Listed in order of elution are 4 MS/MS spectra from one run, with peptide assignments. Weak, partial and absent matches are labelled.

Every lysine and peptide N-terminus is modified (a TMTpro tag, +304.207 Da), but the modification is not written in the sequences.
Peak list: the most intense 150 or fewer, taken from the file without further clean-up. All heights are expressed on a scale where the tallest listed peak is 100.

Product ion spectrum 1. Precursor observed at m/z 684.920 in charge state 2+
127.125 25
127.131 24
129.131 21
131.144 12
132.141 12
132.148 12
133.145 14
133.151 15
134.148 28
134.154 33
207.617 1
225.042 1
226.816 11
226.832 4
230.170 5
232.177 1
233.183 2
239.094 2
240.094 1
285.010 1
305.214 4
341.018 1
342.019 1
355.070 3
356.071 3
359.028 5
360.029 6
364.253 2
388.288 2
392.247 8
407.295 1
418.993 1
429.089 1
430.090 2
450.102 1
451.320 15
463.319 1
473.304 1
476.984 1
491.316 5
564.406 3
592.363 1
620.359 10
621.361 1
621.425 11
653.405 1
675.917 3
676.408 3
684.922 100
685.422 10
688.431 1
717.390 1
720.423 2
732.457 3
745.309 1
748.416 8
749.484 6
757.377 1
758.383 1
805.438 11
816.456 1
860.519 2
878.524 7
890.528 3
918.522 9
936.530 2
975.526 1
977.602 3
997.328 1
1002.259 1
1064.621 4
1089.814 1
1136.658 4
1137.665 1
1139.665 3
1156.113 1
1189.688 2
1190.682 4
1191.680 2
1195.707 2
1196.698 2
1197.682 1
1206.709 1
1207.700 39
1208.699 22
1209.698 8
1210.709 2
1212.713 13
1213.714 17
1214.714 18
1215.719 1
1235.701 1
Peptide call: SVEQGIK
ID confidence: 95%
Cleavages seen: 6 of 6 | Protein: Short chain dehydrogenase (atsC, Q6MHI6) | Organism: Bdellovibrio bacteriovorus | Stretches of unproven order: none
What each peak is: 451.320 -> y1, 564.406 -> y2, 621.425 -> y3, 749.484 -> y4, 878.524 -> y5, 977.602 -> y6, 392.247 -> b1, 491.316 -> b2, 620.359 -> b3, 748.416 -> b4, 805.438 -> b5, 918.522 -> b6, 732.457 -> y4-NH3, 860.519 -> y5-H2O, 473.304 -> b2-H2O, 364.253 -> a1, 463.319 -> a2, 592.363 -> a3, 720.423 -> a4, 890.528 -> a6, 675.917 -> p-H2O++, 676.408 -> p-NH3++, 684.922 -> p++, 305.214 -> whole tag, 127.125 -> tag reporter, 127.131 -> tag reporter, 129.131 -> tag reporter, 131.144 -> tag reporter, 132.141 -> tag reporter, 132.148 -> tag reporter, 133.145 -> tag reporter, 133.151 -> tag reporter, 134.148 -> tag reporter, 134.154 -> tag reporter, 621.361 -> b3 isotope, 685.422 -> p++ isotope

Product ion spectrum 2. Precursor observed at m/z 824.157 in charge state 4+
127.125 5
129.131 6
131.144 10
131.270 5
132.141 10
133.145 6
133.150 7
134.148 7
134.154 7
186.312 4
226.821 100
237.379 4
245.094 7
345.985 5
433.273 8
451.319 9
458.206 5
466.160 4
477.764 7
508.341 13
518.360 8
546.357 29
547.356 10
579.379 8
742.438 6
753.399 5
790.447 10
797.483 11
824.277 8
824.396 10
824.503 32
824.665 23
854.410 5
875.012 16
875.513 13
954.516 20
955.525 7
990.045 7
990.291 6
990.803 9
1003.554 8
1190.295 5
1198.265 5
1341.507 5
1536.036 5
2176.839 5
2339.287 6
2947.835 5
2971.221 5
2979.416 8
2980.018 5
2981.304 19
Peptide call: AGIPM[+15.9949]VNPVDDDGMFTMEVPDYAGK
ID confidence: 90%
Cleavages seen: 9 of 24 | Protein: Isoleucine--tRNA ligase (ileS, Q6MKX0) | Organism: Bdellovibrio bacteriovorus | Stretches of unproven order: A1-G2, P4-M5, V6-N7, P8-V19, P20-D21
What each peak is: 451.319 -> y1, 508.341 -> y2, 579.379 -> y3, 742.438 -> y4, 954.516 -> y6, 477.764 -> y6++, 433.273 -> b2, 546.357 -> b3, 790.447 -> b5, 1003.554 -> b7, 518.360 -> a3, 458.206 -> int PM[+15.9949]VN, 127.125 -> tag reporter, 129.131 -> tag reporter, 131.144 -> tag reporter, 132.141 -> tag reporter, 133.145 -> tag reporter, 133.150 -> tag reporter, 134.148 -> tag reporter, 134.154 -> tag reporter, 547.356 -> b3 isotope, 955.525 -> y6 isotope

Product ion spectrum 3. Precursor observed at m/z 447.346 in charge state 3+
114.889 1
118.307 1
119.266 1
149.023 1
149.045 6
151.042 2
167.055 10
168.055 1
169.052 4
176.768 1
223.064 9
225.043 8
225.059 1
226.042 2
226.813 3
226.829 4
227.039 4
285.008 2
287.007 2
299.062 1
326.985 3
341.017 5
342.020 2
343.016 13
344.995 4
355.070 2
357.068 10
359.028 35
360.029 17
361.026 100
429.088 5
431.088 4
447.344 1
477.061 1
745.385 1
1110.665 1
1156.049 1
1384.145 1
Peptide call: unknown

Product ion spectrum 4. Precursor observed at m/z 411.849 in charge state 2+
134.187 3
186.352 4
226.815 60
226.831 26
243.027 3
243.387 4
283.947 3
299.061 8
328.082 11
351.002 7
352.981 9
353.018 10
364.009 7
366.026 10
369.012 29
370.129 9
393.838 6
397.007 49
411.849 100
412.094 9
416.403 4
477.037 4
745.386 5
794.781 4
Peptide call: not identified

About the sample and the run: Sample origin: Bdellovibrio bacteriovorus HD100. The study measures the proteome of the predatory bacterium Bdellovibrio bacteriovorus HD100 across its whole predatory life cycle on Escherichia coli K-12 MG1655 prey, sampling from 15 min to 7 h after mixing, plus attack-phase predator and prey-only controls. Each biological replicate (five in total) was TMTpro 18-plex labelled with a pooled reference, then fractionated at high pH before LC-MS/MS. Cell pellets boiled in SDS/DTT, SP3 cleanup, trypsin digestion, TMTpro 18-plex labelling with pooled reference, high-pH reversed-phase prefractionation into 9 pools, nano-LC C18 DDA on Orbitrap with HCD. The sample: strain: HD100 and K-12 MG1655; material: cell pellet; genotype: wild type; medium: Ca/HEPES buffer. Peptides were produced with trypsin as the protease. Instrument used: Orbitrap Fusion Lumos.